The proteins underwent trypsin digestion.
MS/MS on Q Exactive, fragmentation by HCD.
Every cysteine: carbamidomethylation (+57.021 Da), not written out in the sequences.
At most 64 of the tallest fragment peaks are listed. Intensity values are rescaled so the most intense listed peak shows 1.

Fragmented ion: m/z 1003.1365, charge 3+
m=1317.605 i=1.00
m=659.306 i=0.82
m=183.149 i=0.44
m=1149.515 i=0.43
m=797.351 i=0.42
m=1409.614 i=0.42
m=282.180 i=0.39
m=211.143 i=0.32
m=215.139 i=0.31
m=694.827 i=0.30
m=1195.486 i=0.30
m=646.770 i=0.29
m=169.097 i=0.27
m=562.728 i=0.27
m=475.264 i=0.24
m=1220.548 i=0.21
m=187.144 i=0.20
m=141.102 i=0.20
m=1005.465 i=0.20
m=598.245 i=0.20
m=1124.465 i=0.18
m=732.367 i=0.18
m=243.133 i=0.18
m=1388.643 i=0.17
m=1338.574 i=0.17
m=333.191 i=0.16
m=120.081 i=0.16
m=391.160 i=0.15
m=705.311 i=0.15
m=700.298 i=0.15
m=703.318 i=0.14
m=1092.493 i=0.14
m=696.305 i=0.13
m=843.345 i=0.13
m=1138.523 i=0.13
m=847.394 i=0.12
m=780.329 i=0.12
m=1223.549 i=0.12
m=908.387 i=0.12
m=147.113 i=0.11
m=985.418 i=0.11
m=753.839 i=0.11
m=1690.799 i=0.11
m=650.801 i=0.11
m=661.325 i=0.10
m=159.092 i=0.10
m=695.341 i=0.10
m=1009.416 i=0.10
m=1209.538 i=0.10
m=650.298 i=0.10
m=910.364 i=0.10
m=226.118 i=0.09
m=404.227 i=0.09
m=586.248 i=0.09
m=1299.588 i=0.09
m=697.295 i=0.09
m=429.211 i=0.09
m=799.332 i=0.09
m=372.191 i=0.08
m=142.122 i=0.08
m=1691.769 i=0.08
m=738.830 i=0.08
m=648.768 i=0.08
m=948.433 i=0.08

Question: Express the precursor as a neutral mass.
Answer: Neutral mass = 3 × (m/z − 1.00728) = 3006.388 Da.

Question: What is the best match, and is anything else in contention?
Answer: LTPDSEEHSQVDAPIAPAGSGTDAADAAWK - 99%

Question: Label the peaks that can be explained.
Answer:
147.113 y1
333.191 y2
404.227 y3
475.264 y4
661.325 y6
732.367 y7
847.394 y8
948.433 y9
1005.465 y10
1092.493 y11
1149.515 y12
1220.548 y13
1317.605 y14
659.306 y14²⁺
1388.643 y15
694.827 y15²⁺
215.139 b2
1223.549 b11
1338.574 b12
1409.614 b13
705.311 b13²⁺
753.839 b14²⁺
1690.799 b16
1138.523 b23²⁺
1299.588 y14-H2O
650.298 y14-H2O²⁺
650.801 y14-NH3²⁺
696.305 b13-H2O²⁺
187.144 a2
141.102 internal AP-CO
169.097 internal AP
183.149 internal PI-CO
211.143 internal PI
226.118 internal PAG
282.180 internal API
159.092 Imm-W